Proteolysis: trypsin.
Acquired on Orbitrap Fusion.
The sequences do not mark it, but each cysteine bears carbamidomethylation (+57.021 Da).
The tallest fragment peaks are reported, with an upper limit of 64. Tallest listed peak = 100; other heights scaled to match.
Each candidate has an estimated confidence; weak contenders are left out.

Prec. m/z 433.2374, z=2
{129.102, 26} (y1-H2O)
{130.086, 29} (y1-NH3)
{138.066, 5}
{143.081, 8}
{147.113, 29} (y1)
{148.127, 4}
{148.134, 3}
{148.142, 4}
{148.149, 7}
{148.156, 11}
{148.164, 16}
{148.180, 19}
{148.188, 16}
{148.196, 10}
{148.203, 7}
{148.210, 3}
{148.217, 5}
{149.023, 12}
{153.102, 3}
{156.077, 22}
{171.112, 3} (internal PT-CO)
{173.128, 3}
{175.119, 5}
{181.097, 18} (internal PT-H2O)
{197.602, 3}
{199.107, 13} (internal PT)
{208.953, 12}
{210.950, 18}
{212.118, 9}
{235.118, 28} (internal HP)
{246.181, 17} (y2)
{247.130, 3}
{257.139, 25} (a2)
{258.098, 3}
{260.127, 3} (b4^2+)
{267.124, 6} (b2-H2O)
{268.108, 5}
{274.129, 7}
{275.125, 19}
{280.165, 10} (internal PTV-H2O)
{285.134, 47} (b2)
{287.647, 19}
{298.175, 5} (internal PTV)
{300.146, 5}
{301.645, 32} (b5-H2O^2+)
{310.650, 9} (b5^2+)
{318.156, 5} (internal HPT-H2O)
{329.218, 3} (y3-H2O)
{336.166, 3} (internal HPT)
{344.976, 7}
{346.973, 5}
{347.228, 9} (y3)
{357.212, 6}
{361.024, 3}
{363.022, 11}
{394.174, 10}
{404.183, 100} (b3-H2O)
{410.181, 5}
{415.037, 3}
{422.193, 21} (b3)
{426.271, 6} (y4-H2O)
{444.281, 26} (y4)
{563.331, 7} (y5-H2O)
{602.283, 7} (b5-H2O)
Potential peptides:
1) HFHPTVK (good, 95%)
Mods: none | Chemical formula: C41H60N12O9 | Theoretical neutral mass: 864.4606 Da | Mass error: -0.4 ppm | Share of listed intensity explained: 61% | Measured neutral mass: 864.460 Da | Order not fixed by the main ion series: H1-F2